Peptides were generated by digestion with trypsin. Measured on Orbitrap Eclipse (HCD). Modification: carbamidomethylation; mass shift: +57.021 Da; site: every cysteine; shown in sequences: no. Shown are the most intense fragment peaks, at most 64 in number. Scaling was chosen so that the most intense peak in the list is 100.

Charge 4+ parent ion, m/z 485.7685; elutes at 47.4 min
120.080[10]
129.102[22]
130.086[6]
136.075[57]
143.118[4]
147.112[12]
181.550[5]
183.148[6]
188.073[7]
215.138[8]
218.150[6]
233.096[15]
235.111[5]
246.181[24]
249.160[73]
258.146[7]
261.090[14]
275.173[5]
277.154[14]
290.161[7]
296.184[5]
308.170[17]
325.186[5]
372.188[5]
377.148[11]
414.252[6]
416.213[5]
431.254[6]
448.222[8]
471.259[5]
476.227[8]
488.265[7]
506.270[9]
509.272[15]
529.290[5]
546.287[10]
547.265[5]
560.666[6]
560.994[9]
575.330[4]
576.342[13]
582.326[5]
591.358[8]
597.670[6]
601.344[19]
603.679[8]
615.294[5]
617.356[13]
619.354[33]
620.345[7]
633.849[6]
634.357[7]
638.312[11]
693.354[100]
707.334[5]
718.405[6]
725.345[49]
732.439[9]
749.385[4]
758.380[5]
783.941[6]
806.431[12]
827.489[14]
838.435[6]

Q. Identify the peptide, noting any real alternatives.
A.
1. MEIATKDPLNPIKQDVK (0.99)

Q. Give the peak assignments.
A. 129.102 y_1-H2O, 130.086 y_1-NH3, 147.112 y_1, 233.096 a_2, 246.181 y_2, 261.090 b_2, 414.252 y_7^2+, 471.259 y_4-H2O, 560.666 y_15^3+, 576.342 y_10^2+, 603.679 y_16^3+, 617.356 y_5, 633.849 y_11^2+, 783.941 y_14^2+, 827.489 y_7
Probably co-isolated: GIHPTIISESFQK/3 at m/z 486.26, with 275.173 y_2, 308.170 b_3, 506.270 b_5, 509.272 y_4, 619.354 b_6, 638.312 y_5, 725.345 y_6, 732.439 b_7, 838.435 y_7